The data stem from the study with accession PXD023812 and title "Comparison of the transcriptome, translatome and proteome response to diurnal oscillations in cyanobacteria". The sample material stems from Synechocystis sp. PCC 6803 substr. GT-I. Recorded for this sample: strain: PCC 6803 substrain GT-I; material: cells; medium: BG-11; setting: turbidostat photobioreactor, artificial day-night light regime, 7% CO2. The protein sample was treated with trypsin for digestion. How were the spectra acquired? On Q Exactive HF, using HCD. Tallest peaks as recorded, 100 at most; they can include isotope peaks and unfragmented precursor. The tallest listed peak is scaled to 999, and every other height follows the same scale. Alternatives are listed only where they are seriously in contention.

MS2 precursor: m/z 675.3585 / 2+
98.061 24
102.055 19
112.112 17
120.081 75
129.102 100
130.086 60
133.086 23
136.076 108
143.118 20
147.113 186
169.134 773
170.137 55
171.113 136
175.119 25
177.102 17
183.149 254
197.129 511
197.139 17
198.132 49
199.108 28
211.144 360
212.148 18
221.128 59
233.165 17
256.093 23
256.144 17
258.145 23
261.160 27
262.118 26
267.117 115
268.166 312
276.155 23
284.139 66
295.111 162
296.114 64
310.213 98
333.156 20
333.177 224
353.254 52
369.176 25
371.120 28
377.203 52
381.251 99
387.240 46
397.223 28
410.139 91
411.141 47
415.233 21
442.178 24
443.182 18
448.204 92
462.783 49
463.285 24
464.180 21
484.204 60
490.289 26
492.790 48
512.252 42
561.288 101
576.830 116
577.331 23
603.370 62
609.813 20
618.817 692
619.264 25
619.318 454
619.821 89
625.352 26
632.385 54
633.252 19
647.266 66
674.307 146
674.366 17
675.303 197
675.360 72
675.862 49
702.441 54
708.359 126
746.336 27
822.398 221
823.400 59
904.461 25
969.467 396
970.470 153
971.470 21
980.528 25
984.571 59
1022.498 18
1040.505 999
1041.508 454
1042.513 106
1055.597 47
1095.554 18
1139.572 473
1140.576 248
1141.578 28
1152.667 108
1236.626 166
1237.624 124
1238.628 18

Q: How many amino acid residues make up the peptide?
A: 12 residues long.

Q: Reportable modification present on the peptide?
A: No modification to report.

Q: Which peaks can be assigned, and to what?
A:
147.113 y1
276.155 y2
333.177 y3
448.204 y4
561.288 y5
708.359 y6
822.398 y7
969.467 y8
1040.505 y9
1139.572 y10
1236.626 y11
618.817 y11++
211.144 b2
310.213 b3
381.251 b4
129.102 y1-H2O
130.086 y1-NH3
258.145 y2-H2O
1022.498 y9-H2O
609.813 y11-H2O++
183.149 a2
353.254 a4
675.360 precursor++
143.118 VA-CO internal
169.134 PV-CO internal
171.113 VA internal
197.129 PV internal
233.165 FL-CO internal
261.160 FL internal
262.118 FN internal
268.166 PVA internal
333.156 AFN internal
415.233 PVAF internal
102.055 imm(E)
120.081 imm(F)
170.137 PV-CO internal isotope
198.132 PV internal isotope
212.148 b2 isotope
619.318 y11++ isotope
619.821 y11++ 2nd isotope
675.862 precursor++ isotope
823.400 y7 isotope
970.470 y8 isotope
971.470 y8 2nd isotope
1041.508 y9 isotope
1042.513 y9 2nd isotope
1140.576 y10 isotope
1141.578 y10 2nd isotope
1237.624 y11 isotope
1238.628 y11 2nd isotope

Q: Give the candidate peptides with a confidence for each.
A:
* IPVAFNFLDGEK: 99%

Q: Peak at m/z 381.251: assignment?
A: The peak at m/z 381.251 belongs to b4, i.e. the first 4 residues (IPVA), charge 1+.